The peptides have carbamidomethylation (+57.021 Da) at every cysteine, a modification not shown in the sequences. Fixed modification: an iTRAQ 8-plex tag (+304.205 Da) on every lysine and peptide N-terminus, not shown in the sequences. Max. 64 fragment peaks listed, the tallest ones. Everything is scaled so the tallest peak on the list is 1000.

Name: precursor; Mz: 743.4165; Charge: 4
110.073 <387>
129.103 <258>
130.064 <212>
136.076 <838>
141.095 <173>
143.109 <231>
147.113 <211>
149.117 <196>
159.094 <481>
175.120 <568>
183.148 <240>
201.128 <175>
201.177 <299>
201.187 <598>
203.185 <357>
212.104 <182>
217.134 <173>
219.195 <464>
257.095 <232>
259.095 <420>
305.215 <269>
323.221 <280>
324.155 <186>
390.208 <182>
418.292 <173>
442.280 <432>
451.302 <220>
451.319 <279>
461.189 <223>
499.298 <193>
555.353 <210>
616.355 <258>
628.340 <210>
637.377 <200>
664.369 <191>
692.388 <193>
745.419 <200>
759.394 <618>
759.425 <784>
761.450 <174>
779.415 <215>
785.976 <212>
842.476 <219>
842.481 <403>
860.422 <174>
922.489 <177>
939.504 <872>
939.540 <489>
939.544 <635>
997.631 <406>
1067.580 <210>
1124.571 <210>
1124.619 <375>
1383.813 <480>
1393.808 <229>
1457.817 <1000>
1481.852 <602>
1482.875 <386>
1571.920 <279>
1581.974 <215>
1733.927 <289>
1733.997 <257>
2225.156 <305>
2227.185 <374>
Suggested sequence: M[+15.9949]KIPFTDIYIGGAPPEILQSR [0.99]
Calculated monoisotopic mass: 2969.6510 Da
Explained intensity: 25%
Cleavages seen: 10 of 20
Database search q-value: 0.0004
Source protein: Laminin subunit alpha 4 (LAMA4, A0ABI7VX17)
Location: 1249-1269
Organism: Felis catus
Order not fixed by the main ion series: M1-I3, P4-D7, I8-Y9, G12-A13, E16-L18, Q19-S20
Peaks accounted for:
136.076	imm Y
175.120	y1
305.215	tag ion
324.155	int(PPE)
390.208	y3
745.419	y6
842.476	y7
922.489	y8-NH3
939.540	y8
997.631	b3
1067.580	y10
1124.619	y11
1457.817	b7
1733.997	b9

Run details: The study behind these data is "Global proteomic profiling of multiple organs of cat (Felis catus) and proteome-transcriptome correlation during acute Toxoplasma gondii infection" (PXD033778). Species sampled: Felis catus. The sample: time: 7 days post-infection. Digestion protease: trypsin. MS/MS acquired on TripleTOF 5600.